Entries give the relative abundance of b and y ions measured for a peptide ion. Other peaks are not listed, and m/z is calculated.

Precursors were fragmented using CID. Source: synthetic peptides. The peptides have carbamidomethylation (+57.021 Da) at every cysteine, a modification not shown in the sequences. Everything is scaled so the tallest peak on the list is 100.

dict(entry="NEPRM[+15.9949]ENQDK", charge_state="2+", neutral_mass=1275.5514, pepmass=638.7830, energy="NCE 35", mz=[244.093, 262.140, 341.146, 390.198, 444.187, 468.714, 497.247, 504.241, 508.217, 517.240, 565.730, 581.761, 633.284, 773.325, 780.319, 887.368, 1015.426, 1033.473, 1130.453], intensity=[5, 5, 1, 2, 6, 2, 5, 15, 19, 100, 9, 8, 1, 11, 2, 15, 11, 12, 20], assignment=["b2", "y2", "b3", "y3", "b7++", "y7++", "b4", "y4", "b8++", "y8++", "b9++", "y9++", "y5", "b6", "y6", "b7", "b8", "y8", "b9"])

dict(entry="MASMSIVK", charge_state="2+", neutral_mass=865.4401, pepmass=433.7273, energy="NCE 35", mz=[147.113, 203.085, 246.181, 290.117, 359.265, 446.297, 577.338, 664.370, 720.342, 735.407], intensity=[2, 28, 1, 3, 1, 4, 5, 100, 1, 39], assignment=["y1", "b2", "y2", "b3", "y3", "y4", "y5", "y6", "b7", "y7"])

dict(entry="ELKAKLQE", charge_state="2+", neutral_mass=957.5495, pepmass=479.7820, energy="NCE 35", mz=[358.719, 389.203, 406.255, 415.261, 517.298, 588.335, 716.430], intensity=[25, 25, 25, 100, 12, 38, 25], assignment=["y6++", "y3", "b7++", "y7++", "y4", "y5", "y6"])

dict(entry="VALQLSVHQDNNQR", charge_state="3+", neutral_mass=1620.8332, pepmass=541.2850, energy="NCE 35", mz=[171.113, 284.197, 412.255, 456.208, 505.742, 525.340, 531.263, 549.258, 605.800, 646.290, 669.829, 726.371, 761.890, 774.349], intensity=[5, 5, 4, 10, 4, 5, 3, 11, 29, 2, 40, 100, 30, 3], assignment=["b2", "b3", "b4", "y7++", "y8++", "b5", "y4", "y9++", "y10++", "y5", "y11++", "y12++", "y13++", "y6"])

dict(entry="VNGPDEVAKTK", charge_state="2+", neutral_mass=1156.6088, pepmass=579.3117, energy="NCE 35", mz=[214.119, 248.160, 271.140, 376.255, 444.245, 447.293, 472.756, 483.220, 506.259, 529.777, 546.361, 675.404, 711.331, 782.368, 790.430, 887.483, 910.463, 944.505, 1011.511], intensity=[8, 15, 5, 8, 10, 15, 100, 8, 2, 40, 10, 25, 5, 2, 2, 18, 5, 38, 8], assignment=["b2", "y2", "b3", "y3", "y8++", "y4", "y9++", "b5", "b10++", "y10++", "y5", "y6", "b7", "b8", "y7", "y8", "b9", "y9", "b10"])

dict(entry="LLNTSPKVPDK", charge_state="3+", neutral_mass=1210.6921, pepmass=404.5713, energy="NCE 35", mz=[147.113, 227.175, 341.218, 342.208, 359.193, 385.724, 427.261, 436.248, 475.787, 493.269, 533.301, 549.811, 683.409, 770.441, 853.514], intensity=[3, 30, 3, 3, 4, 6, 1, 11, 6, 74, 3, 100, 4, 3, 1], assignment=["y1", "b2", "b3", "y6++", "y3", "y7++", "b8++", "y8++", "b9++", "y9++", "b10++", "y10++", "y6", "y7", "b8"])

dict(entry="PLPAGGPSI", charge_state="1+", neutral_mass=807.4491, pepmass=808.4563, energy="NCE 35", mz=[316.187, 373.208, 379.234, 430.230, 436.255, 493.277, 598.320, 677.362, 711.404], intensity=[3, 1, 3, 4, 4, 9, 100, 6, 3], assignment=["y3", "y4", "b4", "y5", "b5", "b6", "y7", "b8", "y8"])

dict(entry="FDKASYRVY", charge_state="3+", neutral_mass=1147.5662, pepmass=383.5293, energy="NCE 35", mz=[182.081, 263.103, 275.137, 281.150, 300.661, 344.177, 356.669, 391.198, 434.719, 437.251, 443.743, 462.235, 484.253, 501.256, 549.267, 600.314, 687.346, 758.383], intensity=[27, 5, 4, 3, 4, 5, 2, 1, 14, 12, 25, 4, 33, 100, 2, 10, 4, 4], assignment=["y1", "b2", "b5++", "y2", "y4++", "y5++", "b6++", "b3", "b7++", "y3", "y7++", "b4", "b8++", "y8++", "b5", "y4", "y5", "y6"])

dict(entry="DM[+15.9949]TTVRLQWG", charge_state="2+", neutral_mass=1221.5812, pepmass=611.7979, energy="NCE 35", mz=[262.119, 263.070, 364.117, 390.177, 430.243, 465.165, 481.242, 503.261, 554.284, 564.233, 574.282, 659.362, 720.334, 758.431, 833.419, 859.478, 960.526, 961.477], intensity=[34, 10, 4, 7, 1, 3, 10, 8, 7, 6, 85, 20, 14, 13, 21, 11, 19, 100], assignment=["y2", "b2", "b3", "y3", "y7++", "b4", "b8++", "y4", "y9++", "b5", "b9++", "y5", "b6", "y6", "b7", "y7", "y8", "b8"])

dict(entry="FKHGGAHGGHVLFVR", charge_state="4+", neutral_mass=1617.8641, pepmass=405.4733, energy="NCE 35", mz=[175.119, 267.674, 274.187, 276.171, 317.208, 329.495, 341.195, 362.518, 368.188, 383.881, 385.737, 396.699, 421.256, 442.759, 448.574, 491.272, 493.739, 511.288, 534.340, 543.273, 575.317, 603.828, 633.408], intensity=[1, 1, 2, 9, 2, 4, 3, 4, 3, 1, 1, 3, 21, 9, 100, 4, 24, 2, 15, 13, 1, 3, 2], assignment=["y1", "y4++", "y2", "b2", "y5++", "b10+++", "y9+++", "b11+++", "b7++", "y11+++", "y6++", "b8++", "y3", "y8++", "y13+++", "y14+++", "b10++", "y9++", "y4", "b11++", "y11++", "y12++", "y5"])

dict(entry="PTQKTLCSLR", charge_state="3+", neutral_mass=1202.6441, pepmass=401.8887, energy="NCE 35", mz=[175.119, 199.108, 268.136, 278.658, 288.203, 324.679, 327.166, 335.200, 375.235, 439.250, 455.261, 503.279, 535.266, 553.803, 556.309, 648.350, 749.397, 877.492], intensity=[3, 11, 2, 2, 1, 4, 3, 3, 14, 10, 7, 28, 24, 100, 1, 6, 9, 5], assignment=["y1", "b2", "y4++", "b5++", "y2", "y5++", "b3", "b6++", "y3", "y7++", "b4", "y8++", "y4", "y9++", "b5", "y5", "y6", "y7"])

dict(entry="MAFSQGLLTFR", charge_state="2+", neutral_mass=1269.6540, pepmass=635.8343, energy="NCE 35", mz=[203.085, 322.187, 350.153, 417.745, 423.235, 437.185, 461.261, 534.795, 536.319, 565.244, 570.314, 622.265, 649.403, 706.425, 735.349, 834.483, 848.433, 921.515, 949.481, 1068.584, 1096.550, 1139.621], intensity=[7, 26, 22, 5, 79, 10, 2, 72, 67, 27, 12, 6, 16, 100, 22, 37, 34, 61, 14, 36, 4, 6], assignment=["b2", "y2", "b3", "y7++", "y3", "b4", "y8++", "y9++", "y4", "b5", "y10++", "b6", "y5", "y6", "b7", "y7", "b8", "y8", "b9", "y9", "b10", "y10"])

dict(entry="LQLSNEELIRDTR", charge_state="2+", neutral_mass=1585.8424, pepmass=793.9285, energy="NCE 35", mz=[242.150, 276.167, 355.234, 391.194, 442.266, 451.756, 516.278, 547.295, 556.309, 573.299, 616.815, 660.379, 673.357, 685.352, 737.386, 773.463, 814.394, 902.505, 1196.663, 1311.690, 1412.738], intensity=[2, 48, 1, 5, 2, 5, 5, 2, 2, 2, 3, 1, 3, 3, 8, 13, 2, 5, 5, 100, 5], assignment=["b2", "y2", "b3", "y3", "b4", "y7++", "y8++", "y4", "b5", "y9++", "y10++", "y5", "y11++", "b6", "y12++", "y6", "b7", "y7", "b10", "b11", "b12"])

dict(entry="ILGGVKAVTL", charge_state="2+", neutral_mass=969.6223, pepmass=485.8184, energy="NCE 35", mz=[227.175, 233.150, 284.197, 341.218, 420.271, 429.276, 440.287, 531.350, 568.382, 630.419, 639.419, 687.440, 738.487, 744.461, 839.535, 857.545], intensity=[31, 16, 2, 1, 8, 5, 10, 11, 1, 3, 1, 3, 27, 100, 22, 5], assignment=["b2", "y2", "b3", "b4", "b9++", "y9++", "b5", "y5", "b6", "y6", "b7", "y7", "b8", "y8", "b9", "y9"])